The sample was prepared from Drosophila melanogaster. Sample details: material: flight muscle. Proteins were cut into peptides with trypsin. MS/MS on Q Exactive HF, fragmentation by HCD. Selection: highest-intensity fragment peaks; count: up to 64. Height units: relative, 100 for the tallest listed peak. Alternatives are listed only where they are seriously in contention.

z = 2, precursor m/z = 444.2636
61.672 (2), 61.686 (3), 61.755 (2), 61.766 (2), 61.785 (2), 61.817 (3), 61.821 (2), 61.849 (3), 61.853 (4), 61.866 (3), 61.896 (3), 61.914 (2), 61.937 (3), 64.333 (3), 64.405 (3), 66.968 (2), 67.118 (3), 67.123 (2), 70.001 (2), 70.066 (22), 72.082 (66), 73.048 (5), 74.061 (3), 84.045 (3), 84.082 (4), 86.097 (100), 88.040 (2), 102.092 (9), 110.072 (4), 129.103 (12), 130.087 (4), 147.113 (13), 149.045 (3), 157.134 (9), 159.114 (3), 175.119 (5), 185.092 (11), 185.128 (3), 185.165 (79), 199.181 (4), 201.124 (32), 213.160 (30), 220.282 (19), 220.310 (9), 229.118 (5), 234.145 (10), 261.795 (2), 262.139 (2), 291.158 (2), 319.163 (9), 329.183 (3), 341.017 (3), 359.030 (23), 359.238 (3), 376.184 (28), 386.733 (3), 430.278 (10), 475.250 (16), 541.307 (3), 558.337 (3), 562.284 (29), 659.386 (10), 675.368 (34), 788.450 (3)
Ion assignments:
y1 147.11
y2 262.14
y3 319.16
y4 376.18
y5 475.25
y6 562.28
y7 675.37
y8 788.45
b2 213.16
y1-H2O 129.10
y1-NH3 130.09
y7-H2O²⁺ 329.18
a2 185.17
internal LS 201.12
immonium V 72.08
immonium K-NH3 84.08
immonium L/I 86.10
immonium D 88.04
Proposed peptide: VLLSVGGDK
Probability correct: 0.99
Chemical formula: C39H70N10O13
Mass error: +0.3 ppm
Precursor neutral mass: 886.513 Da
Residues whose order the peaks leave open: none
Likely also present: DLTQAALR [z=2] - y1 175.12, b2 229.12, y3 359.24, y4 430.28, y5 558.34, y6 659.39